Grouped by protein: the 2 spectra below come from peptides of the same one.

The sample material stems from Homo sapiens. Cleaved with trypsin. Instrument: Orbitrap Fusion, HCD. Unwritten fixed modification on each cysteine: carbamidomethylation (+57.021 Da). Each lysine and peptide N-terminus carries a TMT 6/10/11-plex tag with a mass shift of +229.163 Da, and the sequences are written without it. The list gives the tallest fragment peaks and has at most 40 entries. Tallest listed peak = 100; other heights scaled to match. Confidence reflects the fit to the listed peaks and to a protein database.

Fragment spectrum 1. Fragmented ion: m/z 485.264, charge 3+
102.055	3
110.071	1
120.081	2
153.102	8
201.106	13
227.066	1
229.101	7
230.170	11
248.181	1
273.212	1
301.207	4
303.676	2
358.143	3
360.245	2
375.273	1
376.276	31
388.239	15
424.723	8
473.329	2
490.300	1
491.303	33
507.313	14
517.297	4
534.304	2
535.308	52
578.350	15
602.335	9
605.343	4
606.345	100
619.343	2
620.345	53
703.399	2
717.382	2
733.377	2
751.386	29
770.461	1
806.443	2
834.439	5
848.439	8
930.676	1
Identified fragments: y1 +K = 376.276; y2 +D = 491.303; y3 +E = 620.345; y4 +M = 751.386; y5 +P = 848.439; y5^2+ = 424.723; b1 +A = 301.207; b2 +S = 388.239; b3 +F = 535.308; b4 +A = 606.345; b5 +P = 703.399; b6 +M = 834.439; y3-H2O = 602.335; y4-H2O = 733.377; b3-H2O = 517.297; a1 = 273.212; a2 = 360.245; a3 = 507.313; a4 = 578.350; a6 = 806.443; int. PM-CO = 201.106; int. PM = 229.101; int. PME = 358.143; imm. E = 102.055; imm. F = 120.081; tag ion = 230.170
Assignment: ASFAPMEDK (confidence 99%)

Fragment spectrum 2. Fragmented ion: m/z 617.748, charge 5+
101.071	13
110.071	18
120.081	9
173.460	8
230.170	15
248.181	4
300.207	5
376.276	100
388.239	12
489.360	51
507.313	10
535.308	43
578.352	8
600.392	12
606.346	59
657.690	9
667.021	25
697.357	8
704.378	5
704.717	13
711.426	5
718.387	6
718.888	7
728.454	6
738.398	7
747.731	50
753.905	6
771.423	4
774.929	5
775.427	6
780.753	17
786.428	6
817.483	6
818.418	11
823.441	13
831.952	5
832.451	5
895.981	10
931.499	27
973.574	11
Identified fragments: y1 +K = 376.276; y2 +L = 489.360; b2 +AS = 388.239; b3 +F = 535.308; b4 +A = 606.346; b9^2+ = 718.387; b10^2+ +L = 774.929; b11^2+ +N = 831.952; b12^2+ +Q = 895.981; b13^2+ +A = 931.499; b14^3+ +H = 667.021; b15^3+ +L = 704.717; b16^3+ +E = 747.731; b17^3+ +V = 780.753; b18^3+ +Q = 823.441; y3-NH3 = 600.392; y4-NH3 = 728.454; a3 = 507.313; a4 = 578.352; imm. Q = 101.071; imm. H = 110.071; imm. F = 120.081; tag ion = 230.170; b9^2+ isotope = 718.888; b10^2+ isotope = 775.427; b11^2+ isotope = 832.451
Assignment: ASFAPMEDKLNQAHLEVQQLK (confidence 99%)

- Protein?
  Outer dense fiber protein 2 (ODF2, Q5BJF6).

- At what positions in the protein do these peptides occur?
  ASFAPMEDK (513-521), ASFAPMEDKLNQAHLEVQQLK (513-533).

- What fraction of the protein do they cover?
  Residue count: 21 covered of 829 total (3%).